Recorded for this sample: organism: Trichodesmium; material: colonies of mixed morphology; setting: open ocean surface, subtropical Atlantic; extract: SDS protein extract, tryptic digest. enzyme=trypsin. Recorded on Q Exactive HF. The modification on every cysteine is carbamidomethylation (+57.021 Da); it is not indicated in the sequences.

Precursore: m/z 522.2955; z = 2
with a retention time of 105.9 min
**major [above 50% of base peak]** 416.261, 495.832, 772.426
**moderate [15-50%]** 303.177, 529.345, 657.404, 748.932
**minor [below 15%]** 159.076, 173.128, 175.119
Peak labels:
- 175.12: y1
- 303.18: y2
- 416.26: y3
- 529.35: y4
- 657.40: y5
- 772.43: y6
- 159.08: b2
Sequence: ASIDQIIQR
How sure: very strong, 99%
Intensity explained: 69%
Backbone bonds with an ion: 7 of 8
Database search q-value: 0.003
Residues whose order the peaks leave open: A1-S2